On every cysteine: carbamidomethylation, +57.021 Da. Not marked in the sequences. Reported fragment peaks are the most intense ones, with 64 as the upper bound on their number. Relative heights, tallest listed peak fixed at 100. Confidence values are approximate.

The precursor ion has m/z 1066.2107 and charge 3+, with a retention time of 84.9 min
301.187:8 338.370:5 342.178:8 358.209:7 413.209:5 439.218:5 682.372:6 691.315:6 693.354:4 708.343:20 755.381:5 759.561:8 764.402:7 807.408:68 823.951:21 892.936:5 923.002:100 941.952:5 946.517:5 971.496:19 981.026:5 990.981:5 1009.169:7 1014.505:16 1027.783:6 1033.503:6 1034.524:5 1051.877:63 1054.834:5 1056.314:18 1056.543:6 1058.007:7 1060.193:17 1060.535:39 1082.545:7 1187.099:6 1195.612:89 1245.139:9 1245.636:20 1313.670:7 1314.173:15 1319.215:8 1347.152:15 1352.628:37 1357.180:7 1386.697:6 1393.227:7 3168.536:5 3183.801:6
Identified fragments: y3 = 301.19, b3 = 342.18, y4 = 358.21, b4 = 413.21, b7-NH3 = 691.32, b7 = 708.34, b8 = 807.41, y18²⁺ = 823.95, y20²⁺ = 923.00, y21-H2O²⁺ = 971.50, b10 = 1033.50, prec-H2O³⁺ = 1060.19, prec-NH3³⁺ = 1060.54, y23²⁺ = 1082.55, y25-NH3²⁺ = 1187.10, y25²⁺ = 1195.61, y26²⁺ = 1245.14, y26²⁺ isotope = 1245.64, y27²⁺ = 1313.67, y27²⁺ isotope = 1314.17, b13 = 1352.63, y28²⁺ = 1357.18
Suggested sequence: [+43.0058]-LQGAASHVPEGFDPTGPAGLGRPTPGLSQGPGK
Estimated confidence: 90%
PTMs: carbamylation on the N-terminus | Mass error: +1.3 ppm | Source protein: Histone-lysine N-methyltransferase EHMT1 (EHMT1, Q9H9B1) | Organism: Homo sapiens | Measured neutral mass: 3195.610 Da

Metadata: The analysed material came from Homo sapiens. Conditions of this sample: strain: U2OS; treatment: hydroxyurea; time: 2 h; extract: His10-SUMO-2 conjugate purification (denaturing). The protease used was trypsin. How were the ions fragmented? By HCD.